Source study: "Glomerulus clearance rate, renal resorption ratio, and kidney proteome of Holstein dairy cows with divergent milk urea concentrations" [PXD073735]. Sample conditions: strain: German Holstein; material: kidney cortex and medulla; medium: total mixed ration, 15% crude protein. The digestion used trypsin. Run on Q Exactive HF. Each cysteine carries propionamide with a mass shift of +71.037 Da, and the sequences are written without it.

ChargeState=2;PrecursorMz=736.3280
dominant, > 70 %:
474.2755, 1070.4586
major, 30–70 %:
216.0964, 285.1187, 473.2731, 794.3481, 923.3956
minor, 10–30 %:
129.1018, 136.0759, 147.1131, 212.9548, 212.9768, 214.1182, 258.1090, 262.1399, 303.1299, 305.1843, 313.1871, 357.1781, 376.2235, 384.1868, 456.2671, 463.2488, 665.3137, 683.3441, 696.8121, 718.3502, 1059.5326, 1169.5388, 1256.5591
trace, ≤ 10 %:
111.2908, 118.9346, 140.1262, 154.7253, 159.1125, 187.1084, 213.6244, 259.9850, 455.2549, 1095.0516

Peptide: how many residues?
A total of 14 residues.

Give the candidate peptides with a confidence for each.
TNSVFEESDSGATK, 0.99

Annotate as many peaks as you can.
1070.4586 → y10
285.1187 → b3-H2O
216.0964 → b2
923.3956 → y9
794.3481 → y8
384.1868 → b4-H2O
303.1299 → b3
665.3137 → y7
1256.5591 → y12
1169.5388 → y11
463.2488 → y5
376.2235 → y4
129.1018 → y1-H2O
147.1131 → y1
187.1084 → SV internal
159.1125 → SV-CO internal

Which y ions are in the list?
y1, y4, y5, y7, y8, y9, y10, y11 and y12.

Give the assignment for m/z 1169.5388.
m/z 1169.5388 is due to y11, that is, the last 11 residues (VFEESDSGATK), charge 1+.

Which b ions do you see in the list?
b2 and b3.

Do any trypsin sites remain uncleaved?
Missed sites: 0.